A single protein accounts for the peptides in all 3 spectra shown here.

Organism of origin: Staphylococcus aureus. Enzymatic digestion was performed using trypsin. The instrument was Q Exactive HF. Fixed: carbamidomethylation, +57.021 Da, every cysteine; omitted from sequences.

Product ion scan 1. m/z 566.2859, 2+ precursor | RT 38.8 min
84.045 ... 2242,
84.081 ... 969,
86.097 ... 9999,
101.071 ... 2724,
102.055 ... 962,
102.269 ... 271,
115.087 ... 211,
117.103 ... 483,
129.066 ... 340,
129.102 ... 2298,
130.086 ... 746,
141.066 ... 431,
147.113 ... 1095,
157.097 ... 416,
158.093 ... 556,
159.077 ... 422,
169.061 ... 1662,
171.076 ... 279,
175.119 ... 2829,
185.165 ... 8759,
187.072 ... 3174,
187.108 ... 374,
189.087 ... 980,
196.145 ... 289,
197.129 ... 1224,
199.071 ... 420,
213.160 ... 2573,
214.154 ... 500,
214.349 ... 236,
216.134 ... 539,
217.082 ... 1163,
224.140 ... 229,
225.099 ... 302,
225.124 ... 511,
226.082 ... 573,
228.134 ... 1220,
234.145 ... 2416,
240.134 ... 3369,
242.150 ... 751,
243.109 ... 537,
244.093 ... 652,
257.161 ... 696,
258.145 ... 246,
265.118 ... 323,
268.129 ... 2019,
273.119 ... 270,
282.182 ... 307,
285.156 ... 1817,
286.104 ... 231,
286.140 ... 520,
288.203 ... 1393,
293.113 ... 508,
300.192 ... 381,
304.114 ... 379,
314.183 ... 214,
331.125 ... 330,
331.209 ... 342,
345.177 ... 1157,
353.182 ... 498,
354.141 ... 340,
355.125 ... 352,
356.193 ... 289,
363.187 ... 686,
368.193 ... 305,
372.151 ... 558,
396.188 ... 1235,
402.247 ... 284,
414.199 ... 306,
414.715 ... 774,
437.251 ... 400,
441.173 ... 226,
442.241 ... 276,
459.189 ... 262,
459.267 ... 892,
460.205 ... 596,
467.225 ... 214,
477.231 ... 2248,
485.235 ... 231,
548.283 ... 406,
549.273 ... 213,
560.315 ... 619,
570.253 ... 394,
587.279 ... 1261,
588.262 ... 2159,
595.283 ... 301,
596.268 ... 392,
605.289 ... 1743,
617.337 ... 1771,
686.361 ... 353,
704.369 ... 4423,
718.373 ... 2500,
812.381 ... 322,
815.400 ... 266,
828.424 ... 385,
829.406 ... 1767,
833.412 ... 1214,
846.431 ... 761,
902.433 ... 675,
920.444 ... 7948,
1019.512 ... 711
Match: EGVQIQNESK (confidence 0.99)
Fragment ions: 147.113 [y1], 234.145 [y2], 363.187 [y3], 477.231 [y4], 605.289 [y5], 718.373 [y6], 846.431 [y7], 187.072 [b2], 286.140 [b3], 414.199 [b4], 129.102 [y1-H2O], 130.086 [y1-NH3], 216.134 [y2-H2O], 345.177 [y3-H2O], 460.205 [y4-NH3], 587.279 [y5-H2O], 588.262 [y5-NH3], 828.424 [y7-H2O], 829.406 [y7-NH3], 414.715 [y7-H2O^2+], 169.061 [b2-H2O], 268.129 [b3-H2O], 396.188 [b4-H2O], 102.055 [a1], 159.077 [a2], 258.145 [a3], 285.156 [int. GVQ], 331.125 [int. NES], 354.141 [int. QNE-H2O], 356.193 [int. IQN], 372.151 [int. QNE], 485.235 [int. IQNE], 84.045 [immonium E-H2O], 84.081 [immonium K-NH3], 86.097 [immonium L/I], 101.071 [immonium Q]

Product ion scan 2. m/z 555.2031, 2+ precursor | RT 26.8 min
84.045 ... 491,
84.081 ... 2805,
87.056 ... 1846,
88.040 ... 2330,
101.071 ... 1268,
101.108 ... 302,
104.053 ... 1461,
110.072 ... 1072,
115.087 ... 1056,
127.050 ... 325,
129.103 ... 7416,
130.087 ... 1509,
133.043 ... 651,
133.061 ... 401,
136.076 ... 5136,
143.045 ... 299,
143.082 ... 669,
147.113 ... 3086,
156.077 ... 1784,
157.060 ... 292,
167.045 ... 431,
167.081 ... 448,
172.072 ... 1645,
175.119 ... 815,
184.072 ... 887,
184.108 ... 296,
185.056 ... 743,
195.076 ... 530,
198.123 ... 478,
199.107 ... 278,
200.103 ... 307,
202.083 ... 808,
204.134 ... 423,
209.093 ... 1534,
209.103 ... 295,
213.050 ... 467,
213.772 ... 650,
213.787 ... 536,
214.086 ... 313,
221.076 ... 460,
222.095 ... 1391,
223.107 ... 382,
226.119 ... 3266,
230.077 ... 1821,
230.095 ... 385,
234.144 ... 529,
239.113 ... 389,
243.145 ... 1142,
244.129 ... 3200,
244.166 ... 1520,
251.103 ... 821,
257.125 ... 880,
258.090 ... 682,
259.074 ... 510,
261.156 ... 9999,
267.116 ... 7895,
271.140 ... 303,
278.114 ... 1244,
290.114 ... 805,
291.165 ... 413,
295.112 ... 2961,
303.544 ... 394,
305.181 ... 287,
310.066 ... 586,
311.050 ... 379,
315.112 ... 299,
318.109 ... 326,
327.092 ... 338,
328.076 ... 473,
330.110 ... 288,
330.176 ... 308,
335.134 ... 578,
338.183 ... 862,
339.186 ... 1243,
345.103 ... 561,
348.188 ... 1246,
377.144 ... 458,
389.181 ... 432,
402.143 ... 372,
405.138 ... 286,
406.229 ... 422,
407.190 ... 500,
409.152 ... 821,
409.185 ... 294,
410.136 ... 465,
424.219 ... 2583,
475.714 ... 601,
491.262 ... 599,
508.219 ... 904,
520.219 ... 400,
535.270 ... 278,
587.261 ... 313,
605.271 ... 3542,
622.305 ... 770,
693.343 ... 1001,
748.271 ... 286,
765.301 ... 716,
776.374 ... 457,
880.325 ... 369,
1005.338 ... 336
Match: NDDCPCGSGK (confidence 0.99)
Fragment ions: 147.113 [y1], 204.134 [y2], 291.165 [y3], 348.188 [y4], 508.219 [y5], 605.271 [y6], 765.301 [y7], 880.325 [y8], 230.077 [b2], 345.103 [b3], 129.103 [y1-H2O], 130.087 [y1-NH3], 330.176 [y4-H2O], 587.261 [y6-H2O], 748.271 [y7-NH3], 213.050 [b2-NH3], 327.092 [b3-H2O], 328.076 [b3-NH3], 87.056 [a1], 202.083 [a2], 84.081 [immonium K-NH3], 88.040 [immonium D], 101.108 [immonium K], 133.043 [immonium C(cam)]

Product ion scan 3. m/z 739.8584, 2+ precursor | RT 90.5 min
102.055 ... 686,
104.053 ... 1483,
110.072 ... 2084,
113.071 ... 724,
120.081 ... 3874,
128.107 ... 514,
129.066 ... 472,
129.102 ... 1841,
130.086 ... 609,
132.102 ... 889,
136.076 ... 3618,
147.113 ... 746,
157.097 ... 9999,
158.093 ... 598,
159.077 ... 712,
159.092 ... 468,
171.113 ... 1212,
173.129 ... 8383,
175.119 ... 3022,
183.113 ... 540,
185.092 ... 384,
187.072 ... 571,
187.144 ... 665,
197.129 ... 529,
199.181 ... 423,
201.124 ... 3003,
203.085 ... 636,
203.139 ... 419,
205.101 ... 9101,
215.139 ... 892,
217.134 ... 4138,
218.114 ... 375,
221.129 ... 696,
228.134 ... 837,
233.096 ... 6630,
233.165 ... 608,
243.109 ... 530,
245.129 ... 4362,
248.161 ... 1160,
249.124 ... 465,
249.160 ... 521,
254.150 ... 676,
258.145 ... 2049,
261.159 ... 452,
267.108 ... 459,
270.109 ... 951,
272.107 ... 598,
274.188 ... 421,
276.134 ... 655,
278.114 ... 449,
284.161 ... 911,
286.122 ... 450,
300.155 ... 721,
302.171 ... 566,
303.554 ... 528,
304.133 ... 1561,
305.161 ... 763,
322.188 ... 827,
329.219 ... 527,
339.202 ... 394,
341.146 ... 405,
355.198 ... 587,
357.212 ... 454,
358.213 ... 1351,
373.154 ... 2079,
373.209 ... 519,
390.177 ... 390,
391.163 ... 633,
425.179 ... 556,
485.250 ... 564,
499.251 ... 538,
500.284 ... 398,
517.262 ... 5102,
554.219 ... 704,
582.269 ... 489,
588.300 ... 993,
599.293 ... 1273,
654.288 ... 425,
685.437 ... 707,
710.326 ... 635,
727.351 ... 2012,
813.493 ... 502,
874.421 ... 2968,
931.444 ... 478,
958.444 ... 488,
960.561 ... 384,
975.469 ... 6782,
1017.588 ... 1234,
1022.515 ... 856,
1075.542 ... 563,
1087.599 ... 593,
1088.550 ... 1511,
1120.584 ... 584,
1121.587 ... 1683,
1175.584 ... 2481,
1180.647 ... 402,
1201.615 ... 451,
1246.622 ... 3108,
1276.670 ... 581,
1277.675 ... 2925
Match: TMASITFQNYFR (confidence 0.99)
Fragment ions: 175.119 [y1], 322.188 [y2], 485.250 [y3], 599.293 [y4], 727.351 [y5], 874.421 [y6], 975.469 [y7], 1088.550 [y8], 1175.584 [y9], 588.300 [y9^2+], 1246.622 [y10], 233.096 [b2], 304.133 [b3], 391.163 [b4], 158.093 [y1-NH3], 305.161 [y2-NH3], 582.269 [y4-NH3], 710.326 [y5-NH3], 958.444 [y7-NH3], 286.122 [b3-H2O], 373.154 [b4-H2O], 205.101 [a2], 276.134 [a3], 159.077 [int. AS], 173.129 [int. SI-CO], 183.113 [int. SI-H2O], 187.144 [int. IT-CO], 197.129 [int. IT-H2O], 201.124 [int. SI], 203.085 [int. MA], 215.139 [int. IT], 221.129 [int. TF-CO], 243.109 [int. QN], 249.124 [int. TF], 278.114 [int. NY], 284.161 [int. SIT-H2O], 302.171 [int. SIT], 373.209 [int. ASIT], 390.177 [int. FQN], 425.179 [int. NYF], 104.053 [immonium M], 120.081 [immonium F], 136.076 [immonium Y]
Likely interfering peptide: LGEYGFQNALIVR, 2+, precursor 740.40. Ions: 171.113 [b2], 274.188 [y2], 300.155 [b3], 685.437 [y6], 813.493 [y7], 960.561 [y8], 1017.588 [y9], 1180.647 [y10]

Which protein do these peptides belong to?
Protein translocase subunit SecA 1 (secA1, Q99VM2).

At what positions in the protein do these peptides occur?
EGVQIQNESK (347-356), TMASITFQNYFR (357-368), NDDCPCGSGK (826-835).

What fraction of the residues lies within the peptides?
Residue count: 32 covered of 843 total (4%).